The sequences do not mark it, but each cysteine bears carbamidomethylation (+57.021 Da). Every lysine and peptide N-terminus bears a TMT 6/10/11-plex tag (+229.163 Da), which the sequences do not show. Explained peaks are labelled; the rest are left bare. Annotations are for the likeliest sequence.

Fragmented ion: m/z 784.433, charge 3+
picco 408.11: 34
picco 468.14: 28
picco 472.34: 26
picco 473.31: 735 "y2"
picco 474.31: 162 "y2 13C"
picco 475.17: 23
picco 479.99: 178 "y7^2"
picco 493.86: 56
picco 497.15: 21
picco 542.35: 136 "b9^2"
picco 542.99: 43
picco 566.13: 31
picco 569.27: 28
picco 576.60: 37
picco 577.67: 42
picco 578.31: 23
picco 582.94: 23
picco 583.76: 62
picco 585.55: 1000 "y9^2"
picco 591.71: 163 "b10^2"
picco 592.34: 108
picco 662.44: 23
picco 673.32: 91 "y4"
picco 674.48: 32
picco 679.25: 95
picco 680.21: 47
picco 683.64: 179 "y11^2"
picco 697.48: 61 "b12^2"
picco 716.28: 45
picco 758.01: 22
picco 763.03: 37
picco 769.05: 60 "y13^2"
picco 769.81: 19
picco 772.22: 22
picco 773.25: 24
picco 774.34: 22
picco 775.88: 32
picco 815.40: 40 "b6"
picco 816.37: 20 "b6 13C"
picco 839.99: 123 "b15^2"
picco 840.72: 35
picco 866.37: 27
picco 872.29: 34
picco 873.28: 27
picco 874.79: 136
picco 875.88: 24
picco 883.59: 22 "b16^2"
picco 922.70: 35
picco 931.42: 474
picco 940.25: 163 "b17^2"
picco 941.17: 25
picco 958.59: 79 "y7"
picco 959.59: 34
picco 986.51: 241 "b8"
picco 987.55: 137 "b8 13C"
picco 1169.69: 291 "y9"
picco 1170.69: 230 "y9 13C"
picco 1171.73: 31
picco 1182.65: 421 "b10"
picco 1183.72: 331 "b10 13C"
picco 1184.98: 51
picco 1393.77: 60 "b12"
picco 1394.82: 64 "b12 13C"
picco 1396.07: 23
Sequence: SVNADVGNPVPNPGMSIPK - 99%
Elemental formula: C97[13C]8H173N25[15N]2O31S
Calculated mass: 2350.2721 Da
Explained intensity: 72%
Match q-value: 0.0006
Protein match: Solute carrier family 35 member F6 (PAPYR_10365, A0ABQ8U679)
Protein positions: 76-94

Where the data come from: In terms of species, the sample is from Paratrimastix pyriformis. Sample details: material: cells; tmt channels: differential centrifugation subcellular fractions (LOPIT). Protein digestion was performed with trypsin. The instrument in this experiment was Orbitrap Fusion; ions were fragmented by CID. Fragment masses are of low resolution, good to about 0.5 m/z.